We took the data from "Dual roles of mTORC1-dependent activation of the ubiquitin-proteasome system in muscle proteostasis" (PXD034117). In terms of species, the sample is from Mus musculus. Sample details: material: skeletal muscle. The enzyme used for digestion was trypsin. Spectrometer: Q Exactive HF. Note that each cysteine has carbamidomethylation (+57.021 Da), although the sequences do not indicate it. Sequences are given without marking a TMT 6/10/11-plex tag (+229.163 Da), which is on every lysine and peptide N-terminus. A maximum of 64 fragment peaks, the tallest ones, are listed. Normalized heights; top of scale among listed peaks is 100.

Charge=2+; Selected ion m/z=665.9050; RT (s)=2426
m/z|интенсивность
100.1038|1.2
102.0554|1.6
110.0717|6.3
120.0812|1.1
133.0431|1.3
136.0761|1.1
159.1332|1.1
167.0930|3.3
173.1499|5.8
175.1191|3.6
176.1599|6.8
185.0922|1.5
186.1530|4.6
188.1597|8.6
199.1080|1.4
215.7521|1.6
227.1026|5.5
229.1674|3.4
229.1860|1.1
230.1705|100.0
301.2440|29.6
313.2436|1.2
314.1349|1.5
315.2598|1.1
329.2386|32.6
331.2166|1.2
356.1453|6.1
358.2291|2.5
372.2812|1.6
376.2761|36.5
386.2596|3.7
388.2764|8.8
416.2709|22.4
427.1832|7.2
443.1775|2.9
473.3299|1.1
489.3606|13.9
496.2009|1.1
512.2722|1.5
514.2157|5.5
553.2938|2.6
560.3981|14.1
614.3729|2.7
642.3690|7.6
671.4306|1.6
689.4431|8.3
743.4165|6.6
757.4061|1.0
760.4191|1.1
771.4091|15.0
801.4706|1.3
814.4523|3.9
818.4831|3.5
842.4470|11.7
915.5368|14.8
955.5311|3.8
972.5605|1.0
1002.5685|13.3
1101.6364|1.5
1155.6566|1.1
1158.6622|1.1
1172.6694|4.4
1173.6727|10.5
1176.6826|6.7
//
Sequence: VSPEEAIK
Reliability: very high
Mods: only the fixed ones; Chemical formula: C54[13C]8H105N11[15N]2O18; Error: +3.4 ppm; Backbone bonds with an ion: 7 of 7; Organism: Mus musculus; Observed mass: 1329.795 Da; Stretches of unproven order: none
Fragment matches: 376.2761 is y1; 489.3606 is y2; 560.3981 is y3; 689.4431 is y4; 818.4831 is y5; 915.5368 is y6; 1002.5685 is y7; 329.2386 is b1; 416.2709 is b2; 642.3690 is b4; 771.4091 is b5; 842.4470 is b6; 955.5311 is b7; 671.4306 is y4-18; 301.2440 is a1; 388.2764 is a2; 614.3729 is a4; 743.4165 is a5; 814.4523 is a6; 185.0922 is internal SP; 199.1080 is internal PE-28; 227.1026 is internal PE; 314.1349 is internal SPE; 356.1453 is internal PEE; 427.1832 is internal PEEA; 443.1775 is internal SPEE; 102.0554 is E immonium; 230.1705 is intact tag